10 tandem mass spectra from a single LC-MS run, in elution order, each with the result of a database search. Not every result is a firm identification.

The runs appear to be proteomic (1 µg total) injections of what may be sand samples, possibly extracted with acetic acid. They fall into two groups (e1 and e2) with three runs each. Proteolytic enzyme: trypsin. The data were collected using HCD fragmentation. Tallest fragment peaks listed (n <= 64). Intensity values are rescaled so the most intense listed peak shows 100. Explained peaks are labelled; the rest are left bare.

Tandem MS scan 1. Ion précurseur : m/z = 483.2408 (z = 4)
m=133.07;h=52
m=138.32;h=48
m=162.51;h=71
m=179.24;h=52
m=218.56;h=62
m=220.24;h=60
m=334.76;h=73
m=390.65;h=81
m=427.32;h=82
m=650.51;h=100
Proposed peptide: unassigned

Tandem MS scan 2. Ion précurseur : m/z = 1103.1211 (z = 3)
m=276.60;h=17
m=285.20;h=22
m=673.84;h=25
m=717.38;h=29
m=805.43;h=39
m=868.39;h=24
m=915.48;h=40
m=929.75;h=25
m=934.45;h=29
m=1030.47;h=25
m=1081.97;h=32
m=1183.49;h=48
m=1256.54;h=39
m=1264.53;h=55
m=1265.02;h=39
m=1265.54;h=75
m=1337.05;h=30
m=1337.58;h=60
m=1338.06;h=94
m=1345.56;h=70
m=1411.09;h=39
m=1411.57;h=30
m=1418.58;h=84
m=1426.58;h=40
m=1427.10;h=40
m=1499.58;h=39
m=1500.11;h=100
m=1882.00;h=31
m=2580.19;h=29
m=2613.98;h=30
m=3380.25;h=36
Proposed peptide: no reliable match

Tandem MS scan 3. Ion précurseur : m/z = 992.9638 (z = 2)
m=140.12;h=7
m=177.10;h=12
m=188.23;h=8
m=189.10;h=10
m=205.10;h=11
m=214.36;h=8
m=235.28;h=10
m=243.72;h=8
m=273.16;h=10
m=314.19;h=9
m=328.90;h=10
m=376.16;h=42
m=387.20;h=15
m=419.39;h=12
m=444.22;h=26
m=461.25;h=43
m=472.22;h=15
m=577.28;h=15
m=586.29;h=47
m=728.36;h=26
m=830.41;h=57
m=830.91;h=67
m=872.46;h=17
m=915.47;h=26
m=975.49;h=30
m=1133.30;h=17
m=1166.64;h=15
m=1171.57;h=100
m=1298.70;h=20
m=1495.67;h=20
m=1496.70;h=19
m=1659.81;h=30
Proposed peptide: none found

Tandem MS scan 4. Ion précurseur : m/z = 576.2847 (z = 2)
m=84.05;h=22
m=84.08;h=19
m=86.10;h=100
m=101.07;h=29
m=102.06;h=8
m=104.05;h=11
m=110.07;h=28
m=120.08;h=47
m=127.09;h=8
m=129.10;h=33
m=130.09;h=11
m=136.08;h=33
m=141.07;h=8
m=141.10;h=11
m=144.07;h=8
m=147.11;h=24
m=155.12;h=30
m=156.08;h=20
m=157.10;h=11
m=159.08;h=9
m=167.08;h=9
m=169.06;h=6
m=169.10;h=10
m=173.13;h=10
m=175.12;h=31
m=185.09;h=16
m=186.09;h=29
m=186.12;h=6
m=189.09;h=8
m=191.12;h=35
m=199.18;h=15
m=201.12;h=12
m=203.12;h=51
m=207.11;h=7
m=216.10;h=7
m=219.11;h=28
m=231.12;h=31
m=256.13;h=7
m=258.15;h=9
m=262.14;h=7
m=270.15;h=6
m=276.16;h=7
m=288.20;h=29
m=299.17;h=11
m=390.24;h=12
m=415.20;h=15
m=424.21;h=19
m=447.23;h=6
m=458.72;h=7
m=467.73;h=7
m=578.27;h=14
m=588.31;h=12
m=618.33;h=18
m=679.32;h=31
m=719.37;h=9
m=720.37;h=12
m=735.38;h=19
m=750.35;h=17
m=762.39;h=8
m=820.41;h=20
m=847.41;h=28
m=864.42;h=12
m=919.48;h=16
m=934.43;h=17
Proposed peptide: unknown

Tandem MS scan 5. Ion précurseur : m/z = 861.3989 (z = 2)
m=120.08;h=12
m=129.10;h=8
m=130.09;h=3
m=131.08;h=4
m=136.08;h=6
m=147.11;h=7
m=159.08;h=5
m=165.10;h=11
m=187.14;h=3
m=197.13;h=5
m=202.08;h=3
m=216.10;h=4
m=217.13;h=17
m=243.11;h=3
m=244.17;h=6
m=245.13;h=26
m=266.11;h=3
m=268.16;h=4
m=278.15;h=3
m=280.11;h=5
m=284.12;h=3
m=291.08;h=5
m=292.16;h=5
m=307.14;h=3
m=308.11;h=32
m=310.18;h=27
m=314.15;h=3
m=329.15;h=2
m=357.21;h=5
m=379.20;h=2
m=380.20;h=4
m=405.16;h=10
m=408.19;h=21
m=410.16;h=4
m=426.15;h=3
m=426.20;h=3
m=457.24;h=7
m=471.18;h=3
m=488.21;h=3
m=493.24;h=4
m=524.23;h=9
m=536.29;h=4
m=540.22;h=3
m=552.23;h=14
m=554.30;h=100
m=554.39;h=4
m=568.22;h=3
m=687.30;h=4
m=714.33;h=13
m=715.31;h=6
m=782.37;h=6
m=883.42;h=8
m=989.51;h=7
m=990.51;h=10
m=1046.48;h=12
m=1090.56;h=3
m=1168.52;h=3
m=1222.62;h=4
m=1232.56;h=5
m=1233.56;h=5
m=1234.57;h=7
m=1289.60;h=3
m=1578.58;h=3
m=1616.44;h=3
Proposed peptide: no reliable match

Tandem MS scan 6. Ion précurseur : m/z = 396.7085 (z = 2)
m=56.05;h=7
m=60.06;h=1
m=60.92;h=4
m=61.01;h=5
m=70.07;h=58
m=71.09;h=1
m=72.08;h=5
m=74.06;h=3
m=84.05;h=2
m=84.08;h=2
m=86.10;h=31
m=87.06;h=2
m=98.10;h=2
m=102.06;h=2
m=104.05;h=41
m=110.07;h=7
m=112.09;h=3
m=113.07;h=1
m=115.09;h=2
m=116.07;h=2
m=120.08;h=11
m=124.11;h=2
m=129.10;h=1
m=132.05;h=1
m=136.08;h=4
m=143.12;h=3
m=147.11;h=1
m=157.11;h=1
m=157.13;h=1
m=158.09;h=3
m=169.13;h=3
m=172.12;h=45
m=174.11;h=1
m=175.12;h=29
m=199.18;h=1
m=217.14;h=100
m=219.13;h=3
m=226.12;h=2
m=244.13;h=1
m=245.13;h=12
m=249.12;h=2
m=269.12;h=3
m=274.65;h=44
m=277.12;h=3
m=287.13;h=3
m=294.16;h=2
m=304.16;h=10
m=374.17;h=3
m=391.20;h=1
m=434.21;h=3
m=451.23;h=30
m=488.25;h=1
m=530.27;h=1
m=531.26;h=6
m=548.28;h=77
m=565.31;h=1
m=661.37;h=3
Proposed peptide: not identified

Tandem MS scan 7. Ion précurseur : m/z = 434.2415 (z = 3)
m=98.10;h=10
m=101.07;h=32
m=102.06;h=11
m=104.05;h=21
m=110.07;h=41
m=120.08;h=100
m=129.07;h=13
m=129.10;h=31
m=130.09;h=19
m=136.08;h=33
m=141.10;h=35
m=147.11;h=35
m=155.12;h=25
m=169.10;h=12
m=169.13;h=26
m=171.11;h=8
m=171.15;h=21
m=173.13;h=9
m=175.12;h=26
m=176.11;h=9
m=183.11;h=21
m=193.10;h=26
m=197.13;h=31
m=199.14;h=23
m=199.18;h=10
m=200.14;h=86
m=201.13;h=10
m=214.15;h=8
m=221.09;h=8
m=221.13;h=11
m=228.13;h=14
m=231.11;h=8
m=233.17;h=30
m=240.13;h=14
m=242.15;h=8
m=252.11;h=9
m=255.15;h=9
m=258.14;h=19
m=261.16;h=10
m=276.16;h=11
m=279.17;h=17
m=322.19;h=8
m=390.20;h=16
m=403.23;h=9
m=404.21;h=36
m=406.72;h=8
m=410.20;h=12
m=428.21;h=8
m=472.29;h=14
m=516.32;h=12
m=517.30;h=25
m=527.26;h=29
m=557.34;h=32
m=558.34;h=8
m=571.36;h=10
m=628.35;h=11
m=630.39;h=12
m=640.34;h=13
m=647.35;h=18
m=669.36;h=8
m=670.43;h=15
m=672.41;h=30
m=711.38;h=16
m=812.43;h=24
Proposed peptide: unassigned

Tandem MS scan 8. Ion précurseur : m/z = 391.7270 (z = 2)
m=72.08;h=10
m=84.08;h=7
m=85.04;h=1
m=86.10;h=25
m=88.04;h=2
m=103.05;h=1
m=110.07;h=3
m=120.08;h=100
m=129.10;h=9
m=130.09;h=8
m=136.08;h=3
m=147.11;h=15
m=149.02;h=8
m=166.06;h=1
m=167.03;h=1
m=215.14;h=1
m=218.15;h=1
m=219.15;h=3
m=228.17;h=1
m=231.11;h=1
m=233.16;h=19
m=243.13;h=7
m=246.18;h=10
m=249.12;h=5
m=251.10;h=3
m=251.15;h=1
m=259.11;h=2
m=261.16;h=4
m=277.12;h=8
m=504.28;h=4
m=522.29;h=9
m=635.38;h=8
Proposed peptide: no confident match

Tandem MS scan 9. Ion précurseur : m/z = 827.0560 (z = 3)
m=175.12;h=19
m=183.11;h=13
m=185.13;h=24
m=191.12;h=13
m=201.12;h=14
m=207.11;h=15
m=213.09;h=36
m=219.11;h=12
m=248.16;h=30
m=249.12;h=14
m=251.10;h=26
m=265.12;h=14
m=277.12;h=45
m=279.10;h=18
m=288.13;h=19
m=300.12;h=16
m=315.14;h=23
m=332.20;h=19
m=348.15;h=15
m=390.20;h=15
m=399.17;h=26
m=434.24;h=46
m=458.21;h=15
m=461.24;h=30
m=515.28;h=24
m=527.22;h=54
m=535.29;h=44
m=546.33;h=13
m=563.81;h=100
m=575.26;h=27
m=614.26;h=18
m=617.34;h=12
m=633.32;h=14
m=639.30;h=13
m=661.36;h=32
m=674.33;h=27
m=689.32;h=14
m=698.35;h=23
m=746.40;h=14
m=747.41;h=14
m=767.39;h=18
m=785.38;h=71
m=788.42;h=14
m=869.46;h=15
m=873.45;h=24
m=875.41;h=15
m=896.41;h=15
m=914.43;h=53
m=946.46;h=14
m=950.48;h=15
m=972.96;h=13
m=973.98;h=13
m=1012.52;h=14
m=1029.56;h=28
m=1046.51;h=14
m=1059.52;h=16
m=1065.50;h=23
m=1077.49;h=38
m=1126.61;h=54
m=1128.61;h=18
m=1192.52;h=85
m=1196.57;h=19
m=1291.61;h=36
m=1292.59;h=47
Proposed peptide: unassigned

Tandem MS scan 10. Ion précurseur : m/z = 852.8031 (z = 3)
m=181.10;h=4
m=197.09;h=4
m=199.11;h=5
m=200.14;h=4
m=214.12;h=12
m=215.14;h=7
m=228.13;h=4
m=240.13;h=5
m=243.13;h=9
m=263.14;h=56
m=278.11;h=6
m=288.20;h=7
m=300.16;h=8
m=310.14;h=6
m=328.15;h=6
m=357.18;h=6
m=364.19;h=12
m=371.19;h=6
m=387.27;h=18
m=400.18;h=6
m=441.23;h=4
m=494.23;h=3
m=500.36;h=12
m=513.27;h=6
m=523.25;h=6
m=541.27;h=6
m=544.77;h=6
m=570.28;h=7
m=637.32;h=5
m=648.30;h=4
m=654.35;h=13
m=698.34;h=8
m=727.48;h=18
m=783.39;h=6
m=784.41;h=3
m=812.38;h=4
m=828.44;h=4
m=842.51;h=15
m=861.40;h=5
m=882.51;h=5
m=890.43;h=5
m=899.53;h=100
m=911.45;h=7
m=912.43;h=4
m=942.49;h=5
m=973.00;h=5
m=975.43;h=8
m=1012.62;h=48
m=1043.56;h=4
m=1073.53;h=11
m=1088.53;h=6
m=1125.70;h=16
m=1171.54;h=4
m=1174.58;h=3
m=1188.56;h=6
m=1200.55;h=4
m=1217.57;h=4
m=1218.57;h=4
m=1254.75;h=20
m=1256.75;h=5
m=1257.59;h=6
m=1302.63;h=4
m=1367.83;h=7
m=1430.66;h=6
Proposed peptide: no reliable match